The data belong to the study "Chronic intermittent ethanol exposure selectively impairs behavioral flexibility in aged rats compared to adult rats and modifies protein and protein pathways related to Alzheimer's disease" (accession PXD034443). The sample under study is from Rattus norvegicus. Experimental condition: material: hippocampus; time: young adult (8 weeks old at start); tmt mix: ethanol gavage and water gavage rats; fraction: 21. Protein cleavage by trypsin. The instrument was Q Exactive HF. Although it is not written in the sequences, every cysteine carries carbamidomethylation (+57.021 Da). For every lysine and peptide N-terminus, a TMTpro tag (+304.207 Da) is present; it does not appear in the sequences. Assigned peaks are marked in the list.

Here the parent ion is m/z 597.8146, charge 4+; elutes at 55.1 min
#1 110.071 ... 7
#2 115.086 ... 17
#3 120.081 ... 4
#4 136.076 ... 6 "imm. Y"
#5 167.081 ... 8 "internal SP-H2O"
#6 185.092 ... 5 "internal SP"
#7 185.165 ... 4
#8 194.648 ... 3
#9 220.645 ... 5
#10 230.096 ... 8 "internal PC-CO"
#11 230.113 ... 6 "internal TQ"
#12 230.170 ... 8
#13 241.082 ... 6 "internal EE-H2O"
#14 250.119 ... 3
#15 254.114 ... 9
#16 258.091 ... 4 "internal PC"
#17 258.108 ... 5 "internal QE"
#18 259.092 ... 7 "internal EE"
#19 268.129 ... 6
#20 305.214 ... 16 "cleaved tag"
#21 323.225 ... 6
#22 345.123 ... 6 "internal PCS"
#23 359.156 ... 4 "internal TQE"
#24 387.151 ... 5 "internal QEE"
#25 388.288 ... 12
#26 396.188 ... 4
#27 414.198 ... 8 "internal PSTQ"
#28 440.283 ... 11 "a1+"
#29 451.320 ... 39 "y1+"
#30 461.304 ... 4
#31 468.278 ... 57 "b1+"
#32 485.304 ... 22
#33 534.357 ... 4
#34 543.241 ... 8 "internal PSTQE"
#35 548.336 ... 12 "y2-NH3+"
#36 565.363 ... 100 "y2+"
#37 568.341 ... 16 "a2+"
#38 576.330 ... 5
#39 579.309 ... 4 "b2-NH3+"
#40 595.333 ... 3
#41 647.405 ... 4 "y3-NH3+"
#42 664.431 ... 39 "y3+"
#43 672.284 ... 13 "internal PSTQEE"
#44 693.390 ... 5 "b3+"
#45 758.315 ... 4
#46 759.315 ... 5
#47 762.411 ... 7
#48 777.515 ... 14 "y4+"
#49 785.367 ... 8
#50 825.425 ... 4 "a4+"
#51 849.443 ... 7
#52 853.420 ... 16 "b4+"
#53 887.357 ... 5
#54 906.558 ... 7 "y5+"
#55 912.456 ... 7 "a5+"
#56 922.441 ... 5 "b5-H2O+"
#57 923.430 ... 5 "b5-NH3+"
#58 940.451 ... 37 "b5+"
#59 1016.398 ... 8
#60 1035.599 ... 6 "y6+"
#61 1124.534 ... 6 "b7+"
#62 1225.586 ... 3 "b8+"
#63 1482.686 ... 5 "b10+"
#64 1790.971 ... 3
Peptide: YQPCSPSTQEELVNK
Probability correct: 99%
Modified residues: only the fixed ones; Formula: C91[13C]14H168N22[15N]4O34S; Calculated mass: 2387.2288 Da; Precursor mass error: +0.2 ppm; Matched intensity: 75%; Bonds covered: 12 of 14; Species: Rattus norvegicus; Order not fixed by the main ion series: Q2-P3, P6-S7